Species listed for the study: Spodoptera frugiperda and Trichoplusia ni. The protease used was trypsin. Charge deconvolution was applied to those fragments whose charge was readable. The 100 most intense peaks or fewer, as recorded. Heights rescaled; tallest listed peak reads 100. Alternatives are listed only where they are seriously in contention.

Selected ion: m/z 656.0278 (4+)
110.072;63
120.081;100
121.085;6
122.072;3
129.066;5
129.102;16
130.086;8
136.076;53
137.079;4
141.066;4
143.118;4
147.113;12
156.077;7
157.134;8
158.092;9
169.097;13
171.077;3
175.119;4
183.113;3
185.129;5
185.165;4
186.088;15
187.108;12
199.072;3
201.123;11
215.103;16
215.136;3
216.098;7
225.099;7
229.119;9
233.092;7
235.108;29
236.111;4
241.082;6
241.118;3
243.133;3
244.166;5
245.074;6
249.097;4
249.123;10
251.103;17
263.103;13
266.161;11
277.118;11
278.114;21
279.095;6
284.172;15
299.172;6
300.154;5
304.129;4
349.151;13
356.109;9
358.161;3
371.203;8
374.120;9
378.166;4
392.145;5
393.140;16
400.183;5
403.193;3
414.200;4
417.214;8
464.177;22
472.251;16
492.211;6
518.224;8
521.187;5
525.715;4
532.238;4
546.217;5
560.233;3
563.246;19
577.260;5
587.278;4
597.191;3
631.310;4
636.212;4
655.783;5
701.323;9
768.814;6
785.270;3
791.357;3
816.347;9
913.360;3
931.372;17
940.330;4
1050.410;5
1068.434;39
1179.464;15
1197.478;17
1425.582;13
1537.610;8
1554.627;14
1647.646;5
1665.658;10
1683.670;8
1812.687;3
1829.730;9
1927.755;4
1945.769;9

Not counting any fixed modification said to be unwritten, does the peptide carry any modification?
None to report.

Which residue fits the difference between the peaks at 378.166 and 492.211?
Gap: 114.045 | Match: asparagine (N) | Residue mass: 114.043

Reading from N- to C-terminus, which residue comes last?
Lysine [K].

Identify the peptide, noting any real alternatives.
VDYNALDFEEDIEHDDNDTSHK (prob. 99%)

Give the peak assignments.
147.113 = y1 +K, 284.172 = y2 +H, 371.203 = y3 +S, 472.251 = y4 +T, 587.278 = y5 +D, 701.323 = y6 +N, 816.347 = y7 +D, 931.372 = y8 +D, 1068.434 = y9 +H, 1197.478 = y10 +E, 1425.582 = y12 +DI, 1554.627 = y13 +E, 1683.670 = y14 +E, 1945.769 = y16 +DF, 215.103 = b2 +VD, 378.166 = b3 +Y, 492.211 = b4 +N, 563.246 = b5 +A, 791.357 = b7 +LD, 129.102 = y1-H2O, 130.086 = y1-NH3, 266.161 = y2-H2O, 913.360 = y8-H2O, 525.715 = y9-H2O^2+, 1537.610 = y13-NH3, 768.814 = y13-H2O^2+, 1665.658 = y14-H2O, 1927.755 = y16-H2O, 546.217 = b5-NH3, 187.108 = a2, 157.134 = AL-CO internal, 158.092 = NA-CO internal, 185.129 = AL internal, 186.088 = NA internal, 201.123 = LD-CO internal, 225.099 = SH internal, 229.119 = LD internal, 235.108 = DF-CO internal, 243.133 = IE internal, 249.123 = FE-CO internal, 263.103 = DF internal, 277.118 = FE internal, 278.114 = YN internal, 299.172 = NAL internal, 300.154 = ALD internal, 349.151 = YNA internal, 356.109 = EED-H2O internal, 358.161 = EDI internal, 374.120 = EED internal, 392.145 = DFE internal, 393.140 = DYN internal, 414.200 = NALD internal, 464.177 = DYNA internal, 521.187 = DFEE internal, 110.072 = imm. H, 120.081 = imm. F, 136.076 = imm. Y, 121.085 = imm. F M+1, 137.079 = imm. Y M+1, 236.111 = DF-CO internal M+1

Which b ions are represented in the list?
b2, b3, b4, b5 and b7.